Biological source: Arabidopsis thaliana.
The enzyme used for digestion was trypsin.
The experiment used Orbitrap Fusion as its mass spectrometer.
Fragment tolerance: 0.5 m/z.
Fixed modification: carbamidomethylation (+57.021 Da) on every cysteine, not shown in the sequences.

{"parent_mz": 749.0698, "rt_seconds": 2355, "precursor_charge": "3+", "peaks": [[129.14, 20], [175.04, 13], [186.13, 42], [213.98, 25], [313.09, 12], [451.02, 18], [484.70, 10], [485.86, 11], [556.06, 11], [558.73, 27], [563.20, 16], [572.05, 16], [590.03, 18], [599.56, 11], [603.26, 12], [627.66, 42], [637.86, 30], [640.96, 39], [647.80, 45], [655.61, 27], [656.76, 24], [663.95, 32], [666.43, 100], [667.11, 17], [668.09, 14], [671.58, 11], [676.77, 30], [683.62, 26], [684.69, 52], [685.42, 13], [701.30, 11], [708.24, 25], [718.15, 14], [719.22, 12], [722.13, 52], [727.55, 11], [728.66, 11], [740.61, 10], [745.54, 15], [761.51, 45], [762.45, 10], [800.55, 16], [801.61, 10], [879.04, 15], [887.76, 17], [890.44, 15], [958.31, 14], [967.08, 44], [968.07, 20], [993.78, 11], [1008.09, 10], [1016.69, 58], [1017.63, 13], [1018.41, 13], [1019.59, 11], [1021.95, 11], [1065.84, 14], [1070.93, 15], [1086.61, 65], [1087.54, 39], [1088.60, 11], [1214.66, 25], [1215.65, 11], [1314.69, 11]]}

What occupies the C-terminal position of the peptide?
Lysine, symbol K.

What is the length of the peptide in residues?
Length: 22 residues.

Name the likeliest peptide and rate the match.
NVVGTSSSVTVKPEVPTTLSDK
Confidence in the match: 99%

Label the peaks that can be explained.
- 563.20: y_5
- 761.51: y_7 +PT
- 1086.61: y_10 +PEV
- 1214.66: y_11 +K
- 708.24: y_13++ +TV
- 967.08: y_19++
- 1016.69: y_20++ +V
- 213.98: b_2 +NV
- 313.09: b_3 +V
- 129.14: y_1-H2O
- 186.13: a_2
- 762.45: y_7 M+1
- 1087.54: y_10 M+1
- 1215.65: y_11 M+1

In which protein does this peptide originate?
SIN-like family protein (At5g49530, Q9FGZ3), residues 500 to 521; it is shared, with other genes numbering 2.

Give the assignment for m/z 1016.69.
For m/z 1016.69, the assignment is y_20++: the last 20 residues (VGTSSSVTVKPEVPTTLSDK), charge 2+.

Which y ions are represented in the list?
y5, y7, y10, y11, y13, y19 and y20.